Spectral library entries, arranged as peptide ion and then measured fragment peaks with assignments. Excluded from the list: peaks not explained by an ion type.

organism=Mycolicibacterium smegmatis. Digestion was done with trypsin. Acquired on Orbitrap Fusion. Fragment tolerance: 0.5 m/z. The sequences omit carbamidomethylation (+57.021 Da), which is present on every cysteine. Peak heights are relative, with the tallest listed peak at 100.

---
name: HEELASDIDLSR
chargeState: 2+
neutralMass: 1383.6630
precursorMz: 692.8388
m_z: [175.08, 239.15, 249.11, 267.17, 375.23, 378.12, 396.16, 509.31, 603.31, 604.42, 684.28, 805.45, 876.54, 989.52, 990.62, 1118.58, 1119.62, 1247.64, 1248.65]
height: [38, 53, 39, 100, 56, 43, 40, 15, 36, 16, 38, 24, 35, 47, 23, 65, 42, 38, 34]
ann: ["y(1)", "a(2)", "b(2)-H2O", "b(2)", "y(3)", "b(3)-H2O", "b(3)", "b(4)", "y(5)", "y(5) 13C", "precursor-H2O++", "y(7)", "y(8)", "y(9)", "y(9) 13C", "y(10)", "y(10) 13C", "y(11)", "y(11) 13C"]
Assignment confidence: near certain

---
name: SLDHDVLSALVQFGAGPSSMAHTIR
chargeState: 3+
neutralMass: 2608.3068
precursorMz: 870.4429
m_z: [175.15, 526.48, 568.30, 597.38, 667.30, 815.50, 938.40, 999.57, 1051.49, 1056.63, 1150.71, 1184.64, 1185.58]
height: [100, 65, 74, 58, 81, 67, 74, 78, 68, 95, 62, 99, 88]
ann: ["y(1)", "y(4) or b(10)++", "b(5)", "y(5)", "b(6)", "y(7)", "b(9)", "y(9)", "b(10)", "y(10)", "b(11)", "y(12)", "y(12) 13C"]
Assignment confidence: near certain